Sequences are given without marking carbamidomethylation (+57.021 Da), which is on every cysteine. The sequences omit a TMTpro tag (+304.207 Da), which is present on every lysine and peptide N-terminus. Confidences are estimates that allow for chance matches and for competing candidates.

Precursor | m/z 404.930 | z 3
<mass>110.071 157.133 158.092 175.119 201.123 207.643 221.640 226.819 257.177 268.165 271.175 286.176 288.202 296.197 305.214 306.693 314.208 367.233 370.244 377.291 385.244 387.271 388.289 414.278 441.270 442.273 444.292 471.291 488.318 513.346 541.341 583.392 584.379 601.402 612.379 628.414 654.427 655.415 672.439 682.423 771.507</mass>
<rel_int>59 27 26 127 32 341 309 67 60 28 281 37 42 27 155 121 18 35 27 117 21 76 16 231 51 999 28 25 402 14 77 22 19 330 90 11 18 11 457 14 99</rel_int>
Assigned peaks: immonium H = 110.071, y1-17 = 158.092, y1 = 175.119, TV internal = 201.123, b1^2+ = 221.640, AIT-18 internal = 268.165, b2^2+ = 271.175, AIT internal = 286.176, y2 = 288.202, ITV-18 internal = 296.197, whole tag = 305.214, b3^2+ = 306.693, ITV internal = 314.208, y3-17 = 370.244, VAIT internal = 385.244, y3 = 387.271, a1 = 414.278, b1 = 442.273, y4-17 = 471.291, y4 = 488.318, a2 = 513.346, b2 = 541.341, y5-18 = 583.392, a3 = 584.379, y5 = 601.402, b3 = 612.379, y6-18 = 654.427, y6-17 = 655.415, y6 = 672.439, y7 = 771.507
Interpretation: HVAITVLR (medium); alternatively HVALTVLR (very low)
Mass alone cannot separate the I and L versions.

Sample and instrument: Enzymatic digestion was performed using trypsin. Measurements were performed with Orbitrap Fusion Lumos as the instrument.